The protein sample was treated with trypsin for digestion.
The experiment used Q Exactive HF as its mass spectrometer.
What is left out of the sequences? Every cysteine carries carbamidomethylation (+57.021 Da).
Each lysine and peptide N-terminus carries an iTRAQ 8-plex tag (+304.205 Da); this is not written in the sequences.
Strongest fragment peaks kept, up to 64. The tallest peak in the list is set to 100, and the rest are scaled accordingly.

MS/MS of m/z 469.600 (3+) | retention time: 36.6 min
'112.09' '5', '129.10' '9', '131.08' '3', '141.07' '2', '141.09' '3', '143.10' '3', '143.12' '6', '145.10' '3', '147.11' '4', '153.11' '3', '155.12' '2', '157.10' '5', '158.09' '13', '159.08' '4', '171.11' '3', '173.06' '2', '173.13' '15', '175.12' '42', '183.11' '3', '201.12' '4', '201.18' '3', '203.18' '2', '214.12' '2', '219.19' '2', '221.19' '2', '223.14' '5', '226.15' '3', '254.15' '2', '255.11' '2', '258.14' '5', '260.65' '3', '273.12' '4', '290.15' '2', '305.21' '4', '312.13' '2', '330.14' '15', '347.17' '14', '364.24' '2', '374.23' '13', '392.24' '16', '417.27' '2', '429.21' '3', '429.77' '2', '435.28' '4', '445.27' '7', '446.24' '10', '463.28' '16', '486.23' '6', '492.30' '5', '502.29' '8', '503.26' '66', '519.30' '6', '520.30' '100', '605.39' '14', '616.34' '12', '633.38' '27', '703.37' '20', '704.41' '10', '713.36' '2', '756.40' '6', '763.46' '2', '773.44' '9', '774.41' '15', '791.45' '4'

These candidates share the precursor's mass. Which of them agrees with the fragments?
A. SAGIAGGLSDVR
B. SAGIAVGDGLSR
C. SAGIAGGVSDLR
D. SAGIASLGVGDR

It's D: SAGIASLGVGDR.

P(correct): 99%
Matched peaks:
imm R-NH3 112.09
internal-GV-CO 129.10
internal-AS-CO 131.08
internal-AS-H2O 141.07
internal-GI-CO 143.12
internal-GV 157.10
y1-NH3 158.09
internal-AS 159.08
internal-GI 171.11
internal-GD 173.06
internal-SL-CO 173.13
y1 175.12
internal-SL-H2O 183.11
internal-SL 201.12
internal-GVG 214.12
internal-SLG 258.14
y2-NH3 273.12
y2 290.15
y3-NH3 330.14
y3 347.17
a1 364.24
b1 392.24
y4-NH3 429.21
a2 435.28
b2-H2O 445.27
y4 446.24
b2 463.28
y5-NH3 486.23
a3 492.30
b3-H2O 502.29
y5 503.26
b3 520.30
y6 616.34
b4 633.38
y7 703.37
y8-H2O 756.40
a6 763.46
b6-H2O 773.44
y8 774.41
b6 791.45